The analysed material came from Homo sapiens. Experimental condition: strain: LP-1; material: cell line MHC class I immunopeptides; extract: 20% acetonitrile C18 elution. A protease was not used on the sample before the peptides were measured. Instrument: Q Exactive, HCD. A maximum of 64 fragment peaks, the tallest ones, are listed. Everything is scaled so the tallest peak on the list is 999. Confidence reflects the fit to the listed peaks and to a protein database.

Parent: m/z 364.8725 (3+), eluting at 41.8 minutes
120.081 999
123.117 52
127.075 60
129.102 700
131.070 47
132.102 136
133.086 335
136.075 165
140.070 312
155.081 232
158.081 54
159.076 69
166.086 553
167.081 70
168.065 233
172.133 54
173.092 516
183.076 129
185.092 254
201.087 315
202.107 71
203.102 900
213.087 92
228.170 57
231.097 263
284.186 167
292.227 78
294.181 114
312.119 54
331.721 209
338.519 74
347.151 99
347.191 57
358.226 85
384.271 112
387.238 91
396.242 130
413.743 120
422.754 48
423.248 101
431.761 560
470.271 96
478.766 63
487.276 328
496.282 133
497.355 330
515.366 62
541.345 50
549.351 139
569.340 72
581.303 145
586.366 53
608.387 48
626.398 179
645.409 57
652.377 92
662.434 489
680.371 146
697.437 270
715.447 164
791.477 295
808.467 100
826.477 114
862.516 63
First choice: TEAELRVKF
Posterior probability: 99%
Other possibilities: none in contention
Modified residues: none
Molecular formula: C49H81N13O15
Calculated mass: 1091.5975 Da
Precursor error: -1.7 ppm
Intensity explained: 58%
Residues whose order the peaks leave open: R6-V7
Peak annotations:
120.081 999 imm F
123.117 52 ?
127.075 60 ?
129.102 700 ?
131.070 47 ?
132.102 136 ?
133.086 335 ?
136.075 165 ?
140.070 312 ?
155.081 232 ?
158.081 54 ?
159.076 69 ?
166.086 553 y(1)
167.081 70 ?
168.065 233 ?
172.133 54 ?
173.092 516 internal-EA-CO
183.076 129 internal-EA-H2O
185.092 254 ?
201.087 315 internal-EA
202.107 71 ?
203.102 900 a(2)
213.087 92 b(2)-H2O
228.170 57 internal-VK
231.097 263 b(2)
284.186 167 ?
292.227 78 ?
294.181 114 y(2)
312.119 54 ?
331.721 209 y(5)^2+
338.519 74 ?
347.151 99 ?
347.191 57 ?
358.226 85 ?
384.271 112 internal-RVK
387.238 91 y(6)-H2O^2+
396.242 130 y(6)^2+
413.743 120 ?
422.754 48 y(7)-H2O^2+
423.248 101 y(7)-NH3^2+
431.761 560 y(7)^2+
470.271 96 internal-AELR
478.766 63 ?
487.276 328 y(8)-H2O^2+
496.282 133 y(8)^2+
497.355 330 internal-LRVK
515.366 62 ?
541.345 50 ?
549.351 139 y(4)
569.340 72 ?
581.303 145 ?
586.366 53 ?
608.387 48 ?
626.398 179 ?
645.409 57 y(5)-NH3
652.377 92 ?
662.434 489 y(5)
680.371 146 ?
697.437 270 ?
715.447 164 ?
791.477 295 y(6)
808.467 100 ?
826.477 114 ?
862.516 63 y(7)